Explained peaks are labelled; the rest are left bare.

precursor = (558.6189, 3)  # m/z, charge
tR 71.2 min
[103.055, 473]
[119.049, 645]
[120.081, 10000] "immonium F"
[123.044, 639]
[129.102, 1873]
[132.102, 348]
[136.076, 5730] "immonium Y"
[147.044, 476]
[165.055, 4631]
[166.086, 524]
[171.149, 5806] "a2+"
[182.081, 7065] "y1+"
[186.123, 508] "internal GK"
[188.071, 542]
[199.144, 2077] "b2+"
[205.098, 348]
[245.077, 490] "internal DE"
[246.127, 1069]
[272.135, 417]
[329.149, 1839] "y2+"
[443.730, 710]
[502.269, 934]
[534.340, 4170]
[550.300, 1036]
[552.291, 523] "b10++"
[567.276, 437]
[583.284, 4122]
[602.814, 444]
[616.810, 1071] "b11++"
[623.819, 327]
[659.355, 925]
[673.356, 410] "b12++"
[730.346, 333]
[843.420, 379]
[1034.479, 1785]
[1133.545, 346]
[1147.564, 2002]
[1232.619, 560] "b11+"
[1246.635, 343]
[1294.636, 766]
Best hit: VVGKDKPTYDEIFY (good)
Precursor mass error: +0.0 ppm
Intensity explained: 54%
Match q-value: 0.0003
Protein match: EH domain-containing protein 1 (EHD1, Q9H4M9)
Position in protein: 440-453
Protein's organism: Homo sapiens
Order not fixed by the main ion series: G3-D10

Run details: The sample originates from Homo sapiens. Experimental condition: material: prefrontal cortex, sarkosyl-insoluble filament extract; clinical group: FTLD-TDP type C; extract: sarkosyl-insoluble, chymotrypsin digest; fraction: 3. The protease here was chymotrypsin. The measurements used Q Exactive Plus as the mass spectrometer and HCD for fragmentation.